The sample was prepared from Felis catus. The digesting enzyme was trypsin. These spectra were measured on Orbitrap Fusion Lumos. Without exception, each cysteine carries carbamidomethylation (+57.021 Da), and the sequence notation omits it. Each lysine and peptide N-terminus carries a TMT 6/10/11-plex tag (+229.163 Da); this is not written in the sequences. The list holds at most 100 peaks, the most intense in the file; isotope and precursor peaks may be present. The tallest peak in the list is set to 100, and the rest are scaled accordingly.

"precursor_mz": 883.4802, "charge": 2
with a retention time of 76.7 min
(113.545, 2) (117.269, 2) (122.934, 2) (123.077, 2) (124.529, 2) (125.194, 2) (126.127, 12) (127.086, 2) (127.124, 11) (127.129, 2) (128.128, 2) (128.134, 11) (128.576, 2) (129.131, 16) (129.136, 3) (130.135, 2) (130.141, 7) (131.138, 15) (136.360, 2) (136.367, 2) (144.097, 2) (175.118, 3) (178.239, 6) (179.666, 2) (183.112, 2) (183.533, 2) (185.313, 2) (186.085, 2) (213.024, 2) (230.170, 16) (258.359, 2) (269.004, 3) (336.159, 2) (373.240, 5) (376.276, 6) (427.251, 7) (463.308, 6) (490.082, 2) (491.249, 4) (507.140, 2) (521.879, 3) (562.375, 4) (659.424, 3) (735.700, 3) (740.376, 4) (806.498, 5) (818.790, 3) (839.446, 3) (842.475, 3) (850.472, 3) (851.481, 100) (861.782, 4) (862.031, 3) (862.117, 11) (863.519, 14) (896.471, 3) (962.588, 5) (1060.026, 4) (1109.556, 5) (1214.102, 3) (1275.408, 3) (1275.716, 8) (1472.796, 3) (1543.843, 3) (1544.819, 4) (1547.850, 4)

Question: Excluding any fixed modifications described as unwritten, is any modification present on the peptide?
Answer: Yes, it bears oxidation on M1.

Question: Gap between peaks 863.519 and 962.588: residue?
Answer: The match is valine (V): gap 99.069, residue mass 99.068.

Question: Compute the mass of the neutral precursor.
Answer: First m/z − 1.00728, then × 2: 1764.946 Da.

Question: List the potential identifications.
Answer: {"M(ox)NPSEVGPFVSK": "99%"}

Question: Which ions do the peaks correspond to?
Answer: reporter = 126.127; reporter = 127.124; reporter = 127.129; reporter = 128.128; reporter = 128.134; reporter = 129.131; reporter = 129.136; reporter = 130.135; reporter = 130.141; reporter = 131.138; cleaved tag = 230.170; y1 = 376.276; b2-CH4SO = 427.251; y2 = 463.308; b2 = 491.249; y3 = 562.375; b5-CH4SO = 740.376; y5 = 806.498; b6-CH4SO = 839.446; p-CH4SO^2 = 851.481; y6 = 863.519; b7-CH4SO = 896.471; y7 = 962.588; y10 = 1275.716

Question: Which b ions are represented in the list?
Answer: b2.

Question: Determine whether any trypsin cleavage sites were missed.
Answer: Count: 0.

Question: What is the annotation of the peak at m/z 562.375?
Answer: The signal at m/z 562.375 is annotated y3: the last 3 residues (VSK), charge 1+.